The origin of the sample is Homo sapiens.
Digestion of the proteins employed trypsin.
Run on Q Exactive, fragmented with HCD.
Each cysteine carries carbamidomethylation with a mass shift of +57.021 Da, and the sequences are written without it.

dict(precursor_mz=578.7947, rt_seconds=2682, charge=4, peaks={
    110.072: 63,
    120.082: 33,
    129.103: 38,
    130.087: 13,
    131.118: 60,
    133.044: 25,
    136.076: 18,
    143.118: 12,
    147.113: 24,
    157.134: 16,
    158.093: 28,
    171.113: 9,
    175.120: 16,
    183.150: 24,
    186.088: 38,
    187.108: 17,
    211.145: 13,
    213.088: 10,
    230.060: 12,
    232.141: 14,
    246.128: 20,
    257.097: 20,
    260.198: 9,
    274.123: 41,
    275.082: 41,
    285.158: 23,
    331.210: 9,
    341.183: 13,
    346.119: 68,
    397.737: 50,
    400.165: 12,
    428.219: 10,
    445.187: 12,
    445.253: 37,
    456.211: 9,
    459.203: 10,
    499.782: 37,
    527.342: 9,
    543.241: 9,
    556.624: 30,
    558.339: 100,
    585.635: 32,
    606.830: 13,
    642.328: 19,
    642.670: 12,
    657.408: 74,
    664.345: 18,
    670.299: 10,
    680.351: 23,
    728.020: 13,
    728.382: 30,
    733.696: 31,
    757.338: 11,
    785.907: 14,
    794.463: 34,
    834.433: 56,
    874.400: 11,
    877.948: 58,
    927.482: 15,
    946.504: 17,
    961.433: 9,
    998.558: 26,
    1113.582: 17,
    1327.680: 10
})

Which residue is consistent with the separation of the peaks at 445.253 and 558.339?
Difference 113.086, in line with leucine or isoleucine (L/I) (residue mass 113.084).

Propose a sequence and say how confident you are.
  ICNAVSPDKDVDGFHVINVGR | 99%

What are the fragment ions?
y1 = 175.120 | y2 = 232.141 | y3 = 331.210 | y4 = 445.253 | y5 = 558.339 | y6 = 657.408 | y7 = 794.463 | y7++ = 397.737 | y9 = 998.558 | y9++ = 499.782 | y10 = 1113.582 | y11++ = 606.830 | y12 = 1327.680 | y12++ = 664.345 | y14++ = 785.907 | y15++ = 834.433 | y15+++ = 556.624 | y16++ = 877.948 | y16+++ = 585.635 | y17++ = 927.482 | y19+++ = 680.351 | y20+++ = 733.696 | b2 = 274.123 | b4 = 459.203 | y1-NH3 = 158.093 | a2 = 246.128 | int(AV-CO) = 143.118 | int(AV) = 171.113 | int(NA) = 186.088 | int(VS) = 187.108 | int(PD) = 213.088 | int(CN) = 275.082 | int(NAV) = 285.158 | int(PDK) = 341.183 | int(CNA) = 346.119 | int(SPDK) = 428.219 | int(CNAV) = 445.187 | int(PDKD) = 456.211 | imm. H = 110.072 | imm. F = 120.082 | imm. C(cam) = 133.044

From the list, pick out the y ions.
y1, y2, y3, y4, y5, y6, y7, y9, y10, y11, y12, y14, y15, y16, y17, y19 and y20.

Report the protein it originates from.
Bifunctional methylenetetrahydrofolate dehydrogenase/cyclohydrolase, mitochondrial (MTHFD2, P13995), residues 144 to 164.

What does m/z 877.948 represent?
The ion observed at m/z 877.948 is y16++. It represents the last 16 residues (SPDKDVDGFHVINVGR), charge 2+.

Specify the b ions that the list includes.
b2 and b4.